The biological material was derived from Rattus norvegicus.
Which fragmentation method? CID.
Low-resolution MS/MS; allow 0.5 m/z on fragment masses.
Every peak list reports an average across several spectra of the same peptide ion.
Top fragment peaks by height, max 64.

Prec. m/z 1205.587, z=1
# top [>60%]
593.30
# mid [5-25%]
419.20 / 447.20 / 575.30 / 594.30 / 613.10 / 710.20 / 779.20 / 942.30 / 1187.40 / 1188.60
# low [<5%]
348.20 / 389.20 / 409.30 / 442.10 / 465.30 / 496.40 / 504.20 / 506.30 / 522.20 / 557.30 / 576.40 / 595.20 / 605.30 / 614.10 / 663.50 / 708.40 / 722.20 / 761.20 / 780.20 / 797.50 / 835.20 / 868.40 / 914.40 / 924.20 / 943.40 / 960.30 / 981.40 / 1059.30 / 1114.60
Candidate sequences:
1. Q[Gln->pyro-Glu]LIC[Carbamidomethyl]DPSYVK (confidence 0.99)
Formula: C54H84N12O17S
Monoisotopic mass: 1204.5798 Da
Cleavages seen: 3 of 9
Ions assigned: 593.30 y5; 708.40 y6; 868.40 y7; 613.10 b5; 779.20 b7-H2O; 942.30 b8-H2O; 594.30 y5 13C; 614.10 b5 13C; 780.20 b7-H2O 13C; 943.40 b8-H2O 13C